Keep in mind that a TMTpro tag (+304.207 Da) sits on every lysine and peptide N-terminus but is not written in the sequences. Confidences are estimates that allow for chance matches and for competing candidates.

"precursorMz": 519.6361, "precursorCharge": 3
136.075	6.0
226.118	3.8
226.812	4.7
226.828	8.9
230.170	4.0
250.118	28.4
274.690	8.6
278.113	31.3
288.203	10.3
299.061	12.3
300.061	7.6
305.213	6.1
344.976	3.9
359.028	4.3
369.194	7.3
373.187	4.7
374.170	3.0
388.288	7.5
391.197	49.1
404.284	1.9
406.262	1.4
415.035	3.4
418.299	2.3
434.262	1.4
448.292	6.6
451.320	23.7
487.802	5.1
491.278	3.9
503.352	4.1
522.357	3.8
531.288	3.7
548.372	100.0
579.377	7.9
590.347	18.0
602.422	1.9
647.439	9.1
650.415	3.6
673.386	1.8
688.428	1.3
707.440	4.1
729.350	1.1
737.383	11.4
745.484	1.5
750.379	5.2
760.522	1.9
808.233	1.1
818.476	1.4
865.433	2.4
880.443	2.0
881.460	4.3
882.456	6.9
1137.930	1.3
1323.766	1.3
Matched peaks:
| m/z | ion |
|---|---|
| 451.320 | y1 |
| 522.357 | y2 |
| 579.377 | y3 |
| 650.415 | y4 |
| 707.440 | y5 |
| 491.278 | b2 |
| 590.347 | b3 |
| 737.383 | b4 |
| 673.386 | b4-CH4SO |
| 406.262 | a1 |
| 305.213 | whole tag |
Suggested sequence: EGVM[Oxidation]IGAGAK
P(correct): 99%
Modifications: oxidation on M4 | Formula: C55[13C]14H119N13[15N]4O20S | Monoisotopic mass: 1555.8889 Da | Mass error: -1.6 ppm | Explained intensity: 19% | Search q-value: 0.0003

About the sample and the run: Enzyme used for proteolysis: trypsin. Instrument: Orbitrap Fusion Lumos.